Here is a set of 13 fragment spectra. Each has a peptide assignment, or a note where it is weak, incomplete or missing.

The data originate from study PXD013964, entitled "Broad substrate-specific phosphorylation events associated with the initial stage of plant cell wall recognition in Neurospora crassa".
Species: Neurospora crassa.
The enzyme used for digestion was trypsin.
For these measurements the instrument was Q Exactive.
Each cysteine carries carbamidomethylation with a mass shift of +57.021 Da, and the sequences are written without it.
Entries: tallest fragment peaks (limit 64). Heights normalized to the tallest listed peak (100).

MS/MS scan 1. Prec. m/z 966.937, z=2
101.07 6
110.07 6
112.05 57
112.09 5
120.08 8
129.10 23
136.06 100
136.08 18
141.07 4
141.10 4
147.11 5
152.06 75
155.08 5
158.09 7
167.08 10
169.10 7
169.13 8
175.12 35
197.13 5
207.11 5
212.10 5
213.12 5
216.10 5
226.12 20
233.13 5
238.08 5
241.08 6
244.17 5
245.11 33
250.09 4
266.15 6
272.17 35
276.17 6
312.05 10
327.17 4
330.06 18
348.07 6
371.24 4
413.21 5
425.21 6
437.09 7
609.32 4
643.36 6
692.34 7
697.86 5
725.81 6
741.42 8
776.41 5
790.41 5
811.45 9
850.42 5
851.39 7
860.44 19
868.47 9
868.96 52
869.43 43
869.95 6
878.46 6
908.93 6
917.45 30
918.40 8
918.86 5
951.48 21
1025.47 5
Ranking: unassigned

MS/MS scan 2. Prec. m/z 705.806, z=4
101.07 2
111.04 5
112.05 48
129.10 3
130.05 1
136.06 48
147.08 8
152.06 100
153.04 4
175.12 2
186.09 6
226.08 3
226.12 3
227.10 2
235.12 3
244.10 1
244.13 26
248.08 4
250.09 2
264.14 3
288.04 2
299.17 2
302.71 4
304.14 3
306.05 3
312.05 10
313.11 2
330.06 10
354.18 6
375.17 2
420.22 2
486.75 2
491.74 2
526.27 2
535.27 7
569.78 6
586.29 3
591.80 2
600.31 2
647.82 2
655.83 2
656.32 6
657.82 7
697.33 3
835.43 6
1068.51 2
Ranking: unassigned

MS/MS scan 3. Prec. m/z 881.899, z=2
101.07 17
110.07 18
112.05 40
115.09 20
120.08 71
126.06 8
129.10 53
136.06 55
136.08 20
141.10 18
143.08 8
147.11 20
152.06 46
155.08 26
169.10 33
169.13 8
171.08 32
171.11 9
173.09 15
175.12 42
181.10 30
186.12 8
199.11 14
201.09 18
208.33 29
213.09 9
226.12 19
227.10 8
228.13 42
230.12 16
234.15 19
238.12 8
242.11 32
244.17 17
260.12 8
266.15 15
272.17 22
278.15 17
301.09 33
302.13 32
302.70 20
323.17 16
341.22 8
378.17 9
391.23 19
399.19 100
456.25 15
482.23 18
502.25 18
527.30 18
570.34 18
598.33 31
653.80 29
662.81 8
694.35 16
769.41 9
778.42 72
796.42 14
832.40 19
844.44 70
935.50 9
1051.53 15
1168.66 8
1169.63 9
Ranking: none found

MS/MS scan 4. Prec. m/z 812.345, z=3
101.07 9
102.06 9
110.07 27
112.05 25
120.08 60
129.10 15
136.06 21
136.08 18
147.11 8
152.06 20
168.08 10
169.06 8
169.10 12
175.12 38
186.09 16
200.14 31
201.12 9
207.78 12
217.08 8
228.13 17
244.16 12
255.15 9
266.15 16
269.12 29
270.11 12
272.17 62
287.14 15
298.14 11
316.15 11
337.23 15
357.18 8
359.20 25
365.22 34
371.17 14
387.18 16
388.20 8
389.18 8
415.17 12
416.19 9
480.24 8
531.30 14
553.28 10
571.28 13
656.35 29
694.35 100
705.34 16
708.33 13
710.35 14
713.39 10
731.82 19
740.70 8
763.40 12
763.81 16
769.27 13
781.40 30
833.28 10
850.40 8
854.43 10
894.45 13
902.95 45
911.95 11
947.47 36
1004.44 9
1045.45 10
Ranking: no peptide assigned

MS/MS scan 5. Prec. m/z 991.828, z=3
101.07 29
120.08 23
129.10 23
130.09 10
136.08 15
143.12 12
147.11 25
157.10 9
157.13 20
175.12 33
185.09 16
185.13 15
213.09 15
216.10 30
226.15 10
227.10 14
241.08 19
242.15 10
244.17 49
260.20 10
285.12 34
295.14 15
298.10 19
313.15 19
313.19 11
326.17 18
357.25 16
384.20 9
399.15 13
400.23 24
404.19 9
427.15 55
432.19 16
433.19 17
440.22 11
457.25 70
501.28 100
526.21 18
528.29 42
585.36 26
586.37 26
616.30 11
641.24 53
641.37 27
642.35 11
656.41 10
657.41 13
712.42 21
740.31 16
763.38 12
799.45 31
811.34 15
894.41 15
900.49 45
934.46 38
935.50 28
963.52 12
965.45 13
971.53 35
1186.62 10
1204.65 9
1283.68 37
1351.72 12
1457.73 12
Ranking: unknown

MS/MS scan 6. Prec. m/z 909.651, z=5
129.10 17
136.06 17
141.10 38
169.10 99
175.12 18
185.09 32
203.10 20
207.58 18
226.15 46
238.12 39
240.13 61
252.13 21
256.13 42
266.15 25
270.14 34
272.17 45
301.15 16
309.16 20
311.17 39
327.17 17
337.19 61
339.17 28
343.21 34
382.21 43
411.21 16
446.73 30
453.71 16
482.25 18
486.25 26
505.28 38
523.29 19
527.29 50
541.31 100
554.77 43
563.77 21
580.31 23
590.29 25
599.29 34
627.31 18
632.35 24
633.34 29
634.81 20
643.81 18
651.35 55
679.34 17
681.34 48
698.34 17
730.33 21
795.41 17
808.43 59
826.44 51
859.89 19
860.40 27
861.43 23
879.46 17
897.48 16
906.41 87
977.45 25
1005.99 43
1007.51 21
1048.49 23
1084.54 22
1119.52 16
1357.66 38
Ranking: no peptide assigned

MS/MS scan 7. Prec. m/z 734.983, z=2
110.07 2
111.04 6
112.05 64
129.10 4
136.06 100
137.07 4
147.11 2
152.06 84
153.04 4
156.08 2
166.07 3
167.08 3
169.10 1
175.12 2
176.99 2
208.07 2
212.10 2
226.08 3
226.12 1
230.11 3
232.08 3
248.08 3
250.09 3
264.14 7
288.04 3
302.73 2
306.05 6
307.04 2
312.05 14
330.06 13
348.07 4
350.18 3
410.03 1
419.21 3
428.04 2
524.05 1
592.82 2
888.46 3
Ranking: unassigned

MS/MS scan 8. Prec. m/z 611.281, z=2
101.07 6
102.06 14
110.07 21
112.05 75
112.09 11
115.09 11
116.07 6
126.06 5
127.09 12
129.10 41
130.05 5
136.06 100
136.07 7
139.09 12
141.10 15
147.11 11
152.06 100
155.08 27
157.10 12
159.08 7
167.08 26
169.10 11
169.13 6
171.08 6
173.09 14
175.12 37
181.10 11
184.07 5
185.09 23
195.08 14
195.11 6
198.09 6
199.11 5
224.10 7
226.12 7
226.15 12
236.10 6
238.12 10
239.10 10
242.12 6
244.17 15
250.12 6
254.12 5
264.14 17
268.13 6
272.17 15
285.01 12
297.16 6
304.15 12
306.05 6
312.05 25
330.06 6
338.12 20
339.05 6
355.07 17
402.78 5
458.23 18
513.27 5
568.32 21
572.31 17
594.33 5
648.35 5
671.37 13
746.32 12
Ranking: no peptide assigned

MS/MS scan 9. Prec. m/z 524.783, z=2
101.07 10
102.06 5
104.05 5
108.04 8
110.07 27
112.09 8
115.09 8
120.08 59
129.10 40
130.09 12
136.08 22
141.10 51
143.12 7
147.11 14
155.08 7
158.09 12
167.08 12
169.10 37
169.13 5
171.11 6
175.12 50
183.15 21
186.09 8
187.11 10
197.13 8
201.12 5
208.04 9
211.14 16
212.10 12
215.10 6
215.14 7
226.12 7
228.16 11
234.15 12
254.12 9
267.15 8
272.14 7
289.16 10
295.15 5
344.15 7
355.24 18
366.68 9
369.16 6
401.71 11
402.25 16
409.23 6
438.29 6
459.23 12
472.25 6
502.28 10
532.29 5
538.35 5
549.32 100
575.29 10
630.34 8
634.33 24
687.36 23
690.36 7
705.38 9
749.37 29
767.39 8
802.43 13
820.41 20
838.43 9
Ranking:
- VEDRFLNR [65%]
Explained peaks: immonium E = 102.06, immonium R-NH3 = 112.09, immonium F = 120.08, y1-NH3 = 158.09, y1 = 175.12, a2 = 201.12, y2-NH3 = 272.14, y2 = 289.16, b3 = 344.15, y6-H2O^2 = 401.71, y3 = 402.25, y4-NH3 = 532.29, y4 = 549.32, y6-H2O = 802.43

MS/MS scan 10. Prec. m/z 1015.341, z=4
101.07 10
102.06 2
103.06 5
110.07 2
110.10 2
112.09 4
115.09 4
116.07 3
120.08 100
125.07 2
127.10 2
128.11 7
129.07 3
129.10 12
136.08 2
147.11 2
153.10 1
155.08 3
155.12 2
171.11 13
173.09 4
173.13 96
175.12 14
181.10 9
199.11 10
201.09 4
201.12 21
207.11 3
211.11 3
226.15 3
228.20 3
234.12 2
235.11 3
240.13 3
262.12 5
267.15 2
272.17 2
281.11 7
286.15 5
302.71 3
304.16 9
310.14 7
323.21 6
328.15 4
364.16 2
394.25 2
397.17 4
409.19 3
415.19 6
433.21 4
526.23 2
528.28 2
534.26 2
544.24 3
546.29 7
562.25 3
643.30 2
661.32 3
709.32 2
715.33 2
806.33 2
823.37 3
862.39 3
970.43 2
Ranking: unidentified

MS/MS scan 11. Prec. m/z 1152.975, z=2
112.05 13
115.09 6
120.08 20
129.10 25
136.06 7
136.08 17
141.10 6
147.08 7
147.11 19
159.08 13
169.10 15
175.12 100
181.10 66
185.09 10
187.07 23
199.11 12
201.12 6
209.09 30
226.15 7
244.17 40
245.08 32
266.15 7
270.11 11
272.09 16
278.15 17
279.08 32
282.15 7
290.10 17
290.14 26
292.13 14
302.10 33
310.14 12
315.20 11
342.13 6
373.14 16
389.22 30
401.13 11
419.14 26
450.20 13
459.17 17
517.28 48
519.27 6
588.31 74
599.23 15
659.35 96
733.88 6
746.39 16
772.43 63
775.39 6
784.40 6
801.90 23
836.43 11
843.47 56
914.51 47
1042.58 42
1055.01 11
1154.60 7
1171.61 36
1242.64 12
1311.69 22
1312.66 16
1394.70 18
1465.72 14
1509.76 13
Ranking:
- GLGS[Phospho]DRMSYY[Phospho]LNEAANDLR [15%]
- GLGSDRMS[Phospho]YY[Phospho]LNEAANDLR [10%]
- GLGSDRMS[Phospho]Y[Phospho]YLNEAANDLR [10%]
- GLGS[Phospho]DRMSY[Phospho]YLNEAANDLR [10%]
Too few site-determining ions to place the modification firmly.
Explained peaks under the best match: immonium Y = 136.08, y1 = 175.12, y4 = 517.28, y5 = 588.31, y6 = 659.35

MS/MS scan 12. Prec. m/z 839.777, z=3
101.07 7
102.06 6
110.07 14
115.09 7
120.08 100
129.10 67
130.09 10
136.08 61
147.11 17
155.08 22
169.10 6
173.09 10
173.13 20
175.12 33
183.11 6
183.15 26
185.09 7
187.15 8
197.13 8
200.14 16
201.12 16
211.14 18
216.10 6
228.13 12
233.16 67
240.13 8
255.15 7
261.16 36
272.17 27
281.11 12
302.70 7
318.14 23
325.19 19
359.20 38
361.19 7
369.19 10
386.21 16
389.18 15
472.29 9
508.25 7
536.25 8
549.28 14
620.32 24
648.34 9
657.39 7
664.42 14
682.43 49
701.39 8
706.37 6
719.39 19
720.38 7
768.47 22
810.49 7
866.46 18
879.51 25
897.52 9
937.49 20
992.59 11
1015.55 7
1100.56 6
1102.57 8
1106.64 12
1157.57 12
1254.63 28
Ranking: no confident match

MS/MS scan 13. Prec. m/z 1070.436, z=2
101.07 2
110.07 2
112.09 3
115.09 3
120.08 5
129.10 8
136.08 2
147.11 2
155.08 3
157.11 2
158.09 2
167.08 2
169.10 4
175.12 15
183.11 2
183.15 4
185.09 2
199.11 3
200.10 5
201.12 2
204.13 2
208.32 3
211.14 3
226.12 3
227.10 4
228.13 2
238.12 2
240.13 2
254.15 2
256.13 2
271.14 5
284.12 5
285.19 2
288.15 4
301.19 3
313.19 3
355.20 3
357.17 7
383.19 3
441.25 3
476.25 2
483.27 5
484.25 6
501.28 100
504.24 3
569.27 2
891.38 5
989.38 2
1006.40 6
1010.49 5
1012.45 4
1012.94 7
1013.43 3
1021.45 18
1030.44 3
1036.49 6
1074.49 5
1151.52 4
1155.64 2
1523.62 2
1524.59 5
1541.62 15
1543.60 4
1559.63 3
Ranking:
- RMS[Phospho]FNTGDDAAMFDPSAAR [85%]
- RMSFNT[Phospho]GDDAAMFDPSAAR [5%]
Too few site-determining ions to place the modification firmly.
Protein: Rho guanyl nucleotide exchange factor (rgf3, V5IQ08)
Species: Neurospora crassa
Explained peaks under the best match: immonium R-NH3 = 112.09, immonium F = 120.08, y1-H2O = 157.11, y1-NH3 = 158.09, int PS-H2O = 167.08, y1 = 175.12, int PS = 185.09, int PSA-H2O = 238.12, int PSA = 256.13, b2 = 288.15, b3-H3PO4 = 357.17, y5-H2O = 483.27, y5-NH3 = 484.25, y5 = 501.28, b4-H3PO4 = 504.24, b8-H3PO4 = 891.38, b9-H3PO4 = 1006.40, precursor-H3PO4^2 = 1021.45, y10 = 1036.49, y11 = 1151.52, b14-H3PO4 = 1541.62